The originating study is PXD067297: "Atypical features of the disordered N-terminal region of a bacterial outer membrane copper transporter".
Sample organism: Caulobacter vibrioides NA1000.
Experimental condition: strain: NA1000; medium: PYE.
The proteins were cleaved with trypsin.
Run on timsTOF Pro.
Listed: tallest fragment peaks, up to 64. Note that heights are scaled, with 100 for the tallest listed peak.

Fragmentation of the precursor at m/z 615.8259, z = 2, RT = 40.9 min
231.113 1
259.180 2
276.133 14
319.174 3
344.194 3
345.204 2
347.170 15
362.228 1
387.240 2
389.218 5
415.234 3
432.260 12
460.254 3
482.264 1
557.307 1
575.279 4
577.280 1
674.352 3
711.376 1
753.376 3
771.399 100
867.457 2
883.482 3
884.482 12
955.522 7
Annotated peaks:
389.218: y3
575.279: y5
674.352: y6
771.399: y7
884.482: y8
955.522: y9
276.133: b3
347.170: b4
460.254: b5
557.307: b6
753.376: y7-H2O
867.457: y8-NH3
319.174: a4
432.260: a5
482.264: internal PVADV
First choice: AGFALPVADVDR
Certainty: firm, 99%
Competing matches: nothing close
PTMs: none | Molecular formula: C55H87N15O17 | Explained intensity: 91% | Backbone bonds with an ion: 6 of 11 | Order not shown by the fragments: A1-F3, A8-D9, V10-R12